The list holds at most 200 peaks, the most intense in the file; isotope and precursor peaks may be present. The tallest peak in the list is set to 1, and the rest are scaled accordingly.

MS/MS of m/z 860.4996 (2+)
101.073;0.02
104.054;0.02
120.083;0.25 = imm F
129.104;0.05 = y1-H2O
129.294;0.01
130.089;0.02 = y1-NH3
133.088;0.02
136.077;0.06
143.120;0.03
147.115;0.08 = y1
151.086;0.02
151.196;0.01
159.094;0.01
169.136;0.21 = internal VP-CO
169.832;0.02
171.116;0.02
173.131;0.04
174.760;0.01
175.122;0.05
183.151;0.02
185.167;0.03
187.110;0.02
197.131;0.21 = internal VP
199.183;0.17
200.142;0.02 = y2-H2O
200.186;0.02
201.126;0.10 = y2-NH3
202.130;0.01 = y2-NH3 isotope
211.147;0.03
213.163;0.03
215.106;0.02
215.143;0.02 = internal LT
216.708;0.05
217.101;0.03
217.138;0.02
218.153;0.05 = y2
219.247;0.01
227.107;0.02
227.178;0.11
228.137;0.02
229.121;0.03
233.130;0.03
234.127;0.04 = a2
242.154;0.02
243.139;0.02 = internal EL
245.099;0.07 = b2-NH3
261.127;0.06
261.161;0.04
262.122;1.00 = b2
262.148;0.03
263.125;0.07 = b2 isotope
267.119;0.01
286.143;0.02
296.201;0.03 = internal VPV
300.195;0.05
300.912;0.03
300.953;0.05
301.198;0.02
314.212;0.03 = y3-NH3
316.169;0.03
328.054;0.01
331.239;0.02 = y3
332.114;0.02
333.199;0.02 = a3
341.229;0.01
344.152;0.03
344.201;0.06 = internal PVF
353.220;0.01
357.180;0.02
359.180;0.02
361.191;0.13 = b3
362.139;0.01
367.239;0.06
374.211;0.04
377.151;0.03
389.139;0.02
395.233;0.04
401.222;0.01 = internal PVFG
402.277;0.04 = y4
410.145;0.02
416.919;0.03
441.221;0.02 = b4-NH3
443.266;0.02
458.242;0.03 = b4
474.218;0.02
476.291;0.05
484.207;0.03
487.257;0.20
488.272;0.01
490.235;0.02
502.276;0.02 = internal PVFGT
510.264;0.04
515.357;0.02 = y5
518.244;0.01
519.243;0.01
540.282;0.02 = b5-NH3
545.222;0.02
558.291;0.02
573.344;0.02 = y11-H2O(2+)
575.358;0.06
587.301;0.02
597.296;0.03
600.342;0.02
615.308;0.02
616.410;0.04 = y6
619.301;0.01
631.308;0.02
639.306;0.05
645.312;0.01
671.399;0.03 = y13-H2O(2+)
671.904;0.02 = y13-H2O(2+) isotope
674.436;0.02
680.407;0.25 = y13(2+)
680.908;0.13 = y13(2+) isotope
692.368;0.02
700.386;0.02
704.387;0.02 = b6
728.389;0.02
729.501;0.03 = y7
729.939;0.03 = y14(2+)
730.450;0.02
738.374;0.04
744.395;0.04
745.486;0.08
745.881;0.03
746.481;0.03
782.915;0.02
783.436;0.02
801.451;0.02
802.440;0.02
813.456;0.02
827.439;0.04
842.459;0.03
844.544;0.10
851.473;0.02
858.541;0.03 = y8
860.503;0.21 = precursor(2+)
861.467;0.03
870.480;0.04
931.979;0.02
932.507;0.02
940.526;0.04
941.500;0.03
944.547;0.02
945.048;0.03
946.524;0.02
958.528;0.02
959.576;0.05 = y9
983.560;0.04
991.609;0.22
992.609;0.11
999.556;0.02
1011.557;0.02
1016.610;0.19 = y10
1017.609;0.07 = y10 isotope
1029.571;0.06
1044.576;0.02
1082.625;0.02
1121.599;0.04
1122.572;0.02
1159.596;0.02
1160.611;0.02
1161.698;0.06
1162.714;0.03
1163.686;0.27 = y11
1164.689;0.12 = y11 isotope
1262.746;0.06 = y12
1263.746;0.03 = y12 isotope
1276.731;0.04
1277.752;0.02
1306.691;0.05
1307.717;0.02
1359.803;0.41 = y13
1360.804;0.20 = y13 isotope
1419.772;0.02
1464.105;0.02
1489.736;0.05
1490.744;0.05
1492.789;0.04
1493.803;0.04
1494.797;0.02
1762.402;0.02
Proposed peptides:
1. FNVPVFGTELTIALAK, secure, 99%
Chemical formula: C82H130N18O22 | Monoisotopic mass: 1718.9607 Da | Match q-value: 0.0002 | Species: Carnobacterium maltaromaticum | Order not fixed by the main ion series: F1-N2

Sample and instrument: Sample conditions: material: bacterial cells; medium: meat simulation medium; time: exponential growth phase. The protein sample was treated with trypsin for digestion. Mass spectrometer Q Exactive HF-X, fragmentation HCD.